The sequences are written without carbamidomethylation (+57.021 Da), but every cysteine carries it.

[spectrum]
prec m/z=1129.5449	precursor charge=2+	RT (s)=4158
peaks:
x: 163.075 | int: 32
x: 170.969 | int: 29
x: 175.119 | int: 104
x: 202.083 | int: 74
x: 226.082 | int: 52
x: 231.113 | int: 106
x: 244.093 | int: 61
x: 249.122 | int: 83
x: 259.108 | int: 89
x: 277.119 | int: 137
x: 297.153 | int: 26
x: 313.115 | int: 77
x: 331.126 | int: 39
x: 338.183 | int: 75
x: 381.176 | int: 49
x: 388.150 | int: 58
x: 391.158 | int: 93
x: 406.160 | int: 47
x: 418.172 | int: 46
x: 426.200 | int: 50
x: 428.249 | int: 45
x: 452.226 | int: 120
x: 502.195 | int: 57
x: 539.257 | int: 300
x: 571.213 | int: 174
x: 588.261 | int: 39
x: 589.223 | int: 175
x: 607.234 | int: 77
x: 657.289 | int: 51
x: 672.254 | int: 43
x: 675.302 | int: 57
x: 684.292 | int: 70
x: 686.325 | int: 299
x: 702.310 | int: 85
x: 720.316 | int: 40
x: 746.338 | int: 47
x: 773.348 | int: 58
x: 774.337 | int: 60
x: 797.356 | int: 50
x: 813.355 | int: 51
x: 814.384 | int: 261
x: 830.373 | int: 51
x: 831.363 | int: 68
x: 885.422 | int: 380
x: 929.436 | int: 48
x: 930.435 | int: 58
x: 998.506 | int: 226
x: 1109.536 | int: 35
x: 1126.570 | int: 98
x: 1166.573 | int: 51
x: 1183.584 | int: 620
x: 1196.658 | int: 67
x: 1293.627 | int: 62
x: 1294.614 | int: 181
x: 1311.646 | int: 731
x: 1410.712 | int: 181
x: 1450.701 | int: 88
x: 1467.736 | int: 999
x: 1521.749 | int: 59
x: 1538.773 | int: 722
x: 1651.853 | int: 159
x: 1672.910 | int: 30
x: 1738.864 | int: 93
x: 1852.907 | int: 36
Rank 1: EFENSLAGVQGQLAQFSNYR
Match probability: 0.99
Modified residues: none
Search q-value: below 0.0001
Taxon: Drosophila melanogaster
Order not shown by the fragments: E1-F2, N4-S5
Marked peaks: 175.119: y1, 338.183: y2, 452.226: y3, 539.257: y4, 686.325: y5, 814.384: y6, 885.422: y7, 998.506: y8, 1126.570: y9, 1183.584: y10, 1311.646: y11, 1410.712: y12, 1467.736: y13, 1538.773: y14, 1651.853: y15, 277.119: b2, 406.160: b3, 607.234: b5, 720.316: b6, 797.356: y6-NH3, 1109.536: y9-NH3, 1293.627: y11-H2O, 1294.614: y11-NH3, 1450.701: y13-NH3, 1521.749: y14-NH3, 259.108: b2-H2O, 388.150: b3-H2O, 502.195: b4-H2O, 589.223: b5-H2O, 702.310: b6-H2O, 773.348: b7-H2O, 774.337: b7-NH3, 830.373: b8-H2O, 929.436: b9-H2O, 249.122: a2, 202.083: internal NS, 226.082: internal EN-H2O, 244.093: internal EN, 313.115: internal ENS-H2O, 331.126: internal ENS, 391.158: internal FEN

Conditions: organism=Drosophila melanogaster. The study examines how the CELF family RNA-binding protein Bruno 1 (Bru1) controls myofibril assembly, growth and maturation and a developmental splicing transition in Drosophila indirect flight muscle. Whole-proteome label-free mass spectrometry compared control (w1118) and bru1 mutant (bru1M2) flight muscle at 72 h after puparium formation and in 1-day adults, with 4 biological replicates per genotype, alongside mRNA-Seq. The digesting enzyme was trypsin. The spectra come from Q Exactive HF, and fragmentation was by HCD.